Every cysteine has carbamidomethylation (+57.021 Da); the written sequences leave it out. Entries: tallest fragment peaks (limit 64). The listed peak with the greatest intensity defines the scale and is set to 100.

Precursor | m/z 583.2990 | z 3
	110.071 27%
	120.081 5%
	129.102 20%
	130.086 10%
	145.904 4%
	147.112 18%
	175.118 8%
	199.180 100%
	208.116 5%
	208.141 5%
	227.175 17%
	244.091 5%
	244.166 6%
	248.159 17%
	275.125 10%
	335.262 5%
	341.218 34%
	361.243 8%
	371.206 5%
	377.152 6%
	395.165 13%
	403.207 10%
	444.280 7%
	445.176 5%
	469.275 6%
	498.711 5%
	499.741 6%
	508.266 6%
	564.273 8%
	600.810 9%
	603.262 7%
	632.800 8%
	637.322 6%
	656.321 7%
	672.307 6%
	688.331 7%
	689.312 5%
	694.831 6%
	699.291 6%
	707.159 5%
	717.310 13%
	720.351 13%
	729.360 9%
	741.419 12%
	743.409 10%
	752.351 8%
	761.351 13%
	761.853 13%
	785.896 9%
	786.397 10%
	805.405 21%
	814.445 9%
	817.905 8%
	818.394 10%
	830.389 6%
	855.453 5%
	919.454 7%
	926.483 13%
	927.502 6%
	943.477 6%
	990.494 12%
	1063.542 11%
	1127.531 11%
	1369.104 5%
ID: IIEQHHANPAEM(ox)LTK (prob. 99%)
Share of listed intensity explained: 62%; Bonds covered: 11 of 14; Observed mass: 1746.875 Da
Annotated peaks:
	110.071 27% = imm(H)
	120.081 5% = unassigned
	129.102 20% = y1-H2O
	130.086 10% = y1-NH3
	145.904 4% = unassigned
	147.112 18% = y1
	175.118 8% = unassigned
	199.180 100% = a2
	208.116 5% = unassigned
	208.141 5% = unassigned
	227.175 17% = b2
	244.091 5% = unassigned
	244.166 6% = unassigned
	248.159 17% = y2
	275.125 10% = int(HH)
	335.262 5% = unassigned
	341.218 34% = unassigned
	361.243 8% = y3
	371.206 5% = unassigned
	377.152 6% = unassigned
	395.165 13% = int(EQH)
	403.207 10% = y7 2+
	444.280 7% = y4-CH4SO
	445.176 5% = int(PAEM(ox))
	469.275 6% = unassigned
	498.711 5% = unassigned
	499.741 6% = unassigned
	508.266 6% = unassigned
	564.273 8% = y10 2+
	600.810 9% = y11-CH4SO 2+
	603.262 7% = unassigned
	632.800 8% = y11 2+
	637.322 6% = y5
	656.321 7% = unassigned
	672.307 6% = unassigned
	688.331 7% = y12-NH3 2+
	689.312 5% = unassigned
	694.831 6% = unassigned
	699.291 6% = unassigned
	707.159 5% = unassigned
	717.310 13% = unassigned
	720.351 13% = unassigned
	729.360 9% = y13-CH4SO 2+
	741.419 12% = unassigned
	743.409 10% = unassigned
	752.351 8% = y13-H2O 2+
	761.351 13% = y13 2+
	761.853 13% = y13 2+ M+1
	785.896 9% = y14-CH4SO 2+
	786.397 10% = y14-CH4SO 2+ M+1
	805.405 21% = y7
	814.445 9% = unassigned
	817.905 8% = y14 2+
	818.394 10% = unassigned
	830.389 6% = unassigned
	855.453 5% = y8-CH4SO
	919.454 7% = y8
	926.483 13% = unassigned
	927.502 6% = unassigned
	943.477 6% = b8
	990.494 12% = y9
	1063.542 11% = unassigned
	1127.531 11% = y10
	1369.104 5% = unassigned

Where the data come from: The peptides result from digestion with trypsin. Instrument: Q Exactive; fragmentation: HCD.